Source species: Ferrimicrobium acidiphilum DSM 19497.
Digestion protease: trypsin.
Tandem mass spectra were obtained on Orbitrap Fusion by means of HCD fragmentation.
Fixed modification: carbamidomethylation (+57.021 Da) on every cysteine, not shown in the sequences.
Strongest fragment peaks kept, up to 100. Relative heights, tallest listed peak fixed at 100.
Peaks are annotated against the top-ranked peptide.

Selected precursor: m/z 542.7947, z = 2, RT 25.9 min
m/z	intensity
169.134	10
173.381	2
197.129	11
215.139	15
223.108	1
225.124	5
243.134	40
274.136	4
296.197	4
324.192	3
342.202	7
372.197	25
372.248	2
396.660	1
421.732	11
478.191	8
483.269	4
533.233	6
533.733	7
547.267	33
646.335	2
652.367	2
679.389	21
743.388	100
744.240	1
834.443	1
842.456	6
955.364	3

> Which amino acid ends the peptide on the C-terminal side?
Arginine, i.e. R.

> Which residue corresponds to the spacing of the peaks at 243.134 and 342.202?
Between the peaks lies a gap of 99.068, matching valine (V), for which the residue mass is 99.068.

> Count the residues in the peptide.
Residue count: 9.

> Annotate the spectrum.
y4 at 547.267 | y4++ at 274.136 | y5 at 646.335 | y6 at 743.388 | y6++ at 372.197 | y7 at 842.456 | y7++ at 421.732 | b2 at 243.134 | b3 at 342.202 | y4-CH4SO at 483.269 | y6-CH4SO at 679.389 | b2-H2O at 225.124 | b3-H2O at 324.192 | a2 at 215.139 | int(VP-CO) at 169.134 | int(VP) at 197.129 | int(VPV) at 296.197

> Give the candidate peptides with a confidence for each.
ELVPVPM[Oxidation]QR (firm, 99%)

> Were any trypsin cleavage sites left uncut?
No.

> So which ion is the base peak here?
m/z 743.388: y6, the last 6 residues (PVPMQR), charge 1+.

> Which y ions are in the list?
y4, y5, y6 and y7.

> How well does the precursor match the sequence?
The computed m/z is 542.7946; the error is therefore +0.2 ppm.